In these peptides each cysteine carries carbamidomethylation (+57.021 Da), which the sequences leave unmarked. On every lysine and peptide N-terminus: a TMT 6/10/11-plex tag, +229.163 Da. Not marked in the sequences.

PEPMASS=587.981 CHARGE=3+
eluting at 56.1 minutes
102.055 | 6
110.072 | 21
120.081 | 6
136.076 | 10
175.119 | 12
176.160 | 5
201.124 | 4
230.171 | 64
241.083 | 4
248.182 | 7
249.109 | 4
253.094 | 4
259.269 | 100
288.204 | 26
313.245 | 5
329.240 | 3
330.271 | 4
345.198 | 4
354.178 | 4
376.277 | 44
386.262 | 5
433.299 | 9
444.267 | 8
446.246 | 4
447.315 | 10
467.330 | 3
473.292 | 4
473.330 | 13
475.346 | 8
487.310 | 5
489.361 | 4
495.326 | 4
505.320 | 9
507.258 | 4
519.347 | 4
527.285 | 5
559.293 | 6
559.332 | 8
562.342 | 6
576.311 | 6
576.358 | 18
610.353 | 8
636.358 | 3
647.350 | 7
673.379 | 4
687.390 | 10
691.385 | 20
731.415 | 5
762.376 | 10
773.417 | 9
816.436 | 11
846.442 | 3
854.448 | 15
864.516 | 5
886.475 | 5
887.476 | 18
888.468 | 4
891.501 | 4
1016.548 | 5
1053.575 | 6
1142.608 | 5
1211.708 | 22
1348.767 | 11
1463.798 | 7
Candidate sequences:
1. N[Deamidated]TLQEAIDAGGSTVR [probable, 90%]
Formula: C70[13C]4H125N20[15N]O28; Theoretical neutral mass: 1760.9107 Da; Intensity explained: 24%; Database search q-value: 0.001; Protein's organism: Bacillus subtilis
Marked peaks: 230.171 -> intact tag, 887.476 -> b6, 175.119 -> y1, 816.436 -> b5, 687.390 -> b4, 762.376 -> y8, 559.332 -> b3, 647.350 -> y7, 102.055 -> imm. E, 576.311 -> y6, 446.246 -> b2, 345.198 -> b1

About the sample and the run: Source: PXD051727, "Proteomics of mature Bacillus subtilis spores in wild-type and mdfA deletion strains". The sample comes from Bacillus subtilis PY79. Experimental condition: strain: PY79; material: mature spores; extract: high pH reversed-phase peptide fraction; fraction: 1. Proteolytic enzyme: trypsin. Run on Orbitrap Fusion.